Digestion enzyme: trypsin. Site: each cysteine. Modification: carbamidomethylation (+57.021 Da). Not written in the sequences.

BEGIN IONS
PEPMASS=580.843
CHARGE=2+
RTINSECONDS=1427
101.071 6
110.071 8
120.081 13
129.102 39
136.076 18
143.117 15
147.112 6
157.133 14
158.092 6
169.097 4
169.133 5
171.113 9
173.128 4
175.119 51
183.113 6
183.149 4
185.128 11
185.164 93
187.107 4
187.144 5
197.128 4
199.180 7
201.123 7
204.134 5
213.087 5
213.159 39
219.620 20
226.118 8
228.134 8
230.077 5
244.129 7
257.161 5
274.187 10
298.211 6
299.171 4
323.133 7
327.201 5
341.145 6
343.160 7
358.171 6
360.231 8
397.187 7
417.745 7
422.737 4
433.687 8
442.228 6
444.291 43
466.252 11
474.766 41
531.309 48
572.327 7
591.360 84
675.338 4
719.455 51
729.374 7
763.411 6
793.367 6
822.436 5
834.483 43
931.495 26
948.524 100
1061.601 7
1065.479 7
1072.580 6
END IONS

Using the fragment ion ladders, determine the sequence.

The uncharged mass of the precursor at m/z 580.843 (2+) is 1159.671 Da.

y ladder, read from the C-terminal end, beginning with water plus a proton (19.018):
y1 175.119: +156.101 = R
y2 274.187: +99.068 = V
y4 444.291: +170.104 = a mass that would fit A + V, or G + L/I
y5 591.360: +147.069 = F
y6 719.455: +128.095 = K
y7 834.483: +115.028 = D
y8 948.524: +114.041 = N
y9 1061.601: +113.077 = L/I
Spacing between the final y ion and MH+: 99.08 = V

b series | from N-terminus | start H+ (1.007):
b2 213.159: +212.152 = a mass that would fit L/I + V
b3 327.201: +114.042 = N
b4 442.228: +115.027 = D

Result: VLNDKF[170.104 Da]VR, incomplete where a mass is shown. Each L may be isoleucine.

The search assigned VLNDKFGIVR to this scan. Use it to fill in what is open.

- GI: calculated 170.106, observed 170.104
The peptide's calculated mass is 1159.671 Da.

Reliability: 0.99
Marked peaks:
y8: 948.524
a2: 185.164
y5: 591.360
y6: 719.455
y1: 175.119
y9^2+: 531.309
y7: 834.483
y4: 444.291
y8^2+: 474.766
b2: 213.159
y8-17: 931.495
int GI-28: 143.117
immonium F: 120.081
y8-17^2+: 466.252
y2: 274.187
int GI: 171.113
int LN: 228.134
y6^2+: 360.231
y9: 1061.601
int LND: 343.160
int DK: 244.129
parent-17^2+: 572.327
y7^2+: 417.745
y1-17: 158.092
int NDK: 358.171
b4: 442.228
b3: 327.201
int ND: 230.077
y2-17: 257.161